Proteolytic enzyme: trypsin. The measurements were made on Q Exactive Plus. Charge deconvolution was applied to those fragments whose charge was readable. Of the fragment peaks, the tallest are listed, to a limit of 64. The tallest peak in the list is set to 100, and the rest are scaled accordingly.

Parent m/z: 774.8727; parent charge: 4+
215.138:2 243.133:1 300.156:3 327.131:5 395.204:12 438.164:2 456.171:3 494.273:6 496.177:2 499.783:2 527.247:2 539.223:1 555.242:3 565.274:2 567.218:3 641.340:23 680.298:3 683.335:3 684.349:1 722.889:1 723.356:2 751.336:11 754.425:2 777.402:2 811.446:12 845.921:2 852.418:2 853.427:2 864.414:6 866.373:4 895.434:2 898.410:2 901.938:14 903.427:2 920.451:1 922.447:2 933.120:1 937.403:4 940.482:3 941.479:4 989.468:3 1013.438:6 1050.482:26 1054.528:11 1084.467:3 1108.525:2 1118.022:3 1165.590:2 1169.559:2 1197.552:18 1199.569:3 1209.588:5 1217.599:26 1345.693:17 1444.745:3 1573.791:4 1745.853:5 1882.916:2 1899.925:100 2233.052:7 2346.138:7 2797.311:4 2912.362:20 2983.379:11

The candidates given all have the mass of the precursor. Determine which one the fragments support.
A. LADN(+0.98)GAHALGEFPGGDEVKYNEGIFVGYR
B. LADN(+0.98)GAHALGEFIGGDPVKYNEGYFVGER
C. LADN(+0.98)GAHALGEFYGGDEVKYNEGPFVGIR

A = LADN(+0.98)GAHALGEFPGGDEVKYNEGIFVGYR. b and y ion matches: 27 for A, 13 for B and 13 for C.

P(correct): 90%
Peak identities: 300.156 (b3) | 327.131 (PGGD internal) | 395.204 (y3) | 456.171 (PGGDE internal) | 494.273 (y4) | 555.242 (PGGDEV internal) | 641.340 (y5) | 680.298 (b7) | 722.889 (y12++) | 751.336 (b8) | 754.425 (y6) | 811.446 (y7) | 864.414 (b9) | 901.938 (y16++) | 903.427 (b10-H2O) | 933.120 (y26+++) | 940.482 (y8) | 1050.482 (b11) | 1054.528 (y9) | 1108.525 (y20-NH3++) | 1169.559 (a12) | 1197.552 (b12) | 1199.569 (y10-H2O) | 1217.599 (y10) | 1345.693 (y11) | 1444.745 (y12) | 1573.791 (y13) | 1745.853 (y15) | 1882.916 (y17-NH3) | 1899.925 (y17) | 2233.052 (y20) | 2346.138 (y21) | 2797.311 (y26) | 2912.362 (y27) | 2983.379 (y28)